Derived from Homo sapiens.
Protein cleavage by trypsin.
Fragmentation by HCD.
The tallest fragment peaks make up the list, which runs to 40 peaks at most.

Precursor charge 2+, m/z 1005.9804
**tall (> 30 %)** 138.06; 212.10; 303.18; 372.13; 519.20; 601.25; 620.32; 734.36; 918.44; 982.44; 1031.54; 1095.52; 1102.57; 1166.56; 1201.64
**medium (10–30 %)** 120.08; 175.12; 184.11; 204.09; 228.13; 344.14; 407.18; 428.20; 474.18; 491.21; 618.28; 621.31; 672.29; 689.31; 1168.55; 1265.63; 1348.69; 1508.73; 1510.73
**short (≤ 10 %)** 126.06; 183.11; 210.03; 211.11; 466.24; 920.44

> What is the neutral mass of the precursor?
Computed: 2009.946 Da. Method: (m/z − 1.00728) × 2.

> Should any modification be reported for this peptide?
Yes. Modification(s): carbamidomethylation on C5 and oxidation on M11.

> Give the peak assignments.
imm. F at 120.08, y1 at 175.12, b2-NH3 at 211.11, b2 at 228.13, y3 at 303.18, int PNC(+57.02) at 372.13, int C(+57.02)FV at 407.18, y4 at 466.24, int PNC(+57.02)F at 519.20, y6 at 620.32, int PNC(+57.02)FVA at 689.31, y7 at 734.36, y9-CH4SO at 918.44, y9 at 982.44, y10 at 1095.52, y11-CH4SO at 1102.57, y11 at 1166.56, y12 at 1265.63, y13-CH4SO at 1348.69, y14-CH4SO at 1508.73

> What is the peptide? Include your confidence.
LNPNC(+57.02)FVAITM(+15.99)NPGYAGR
Estimated probability: 0.99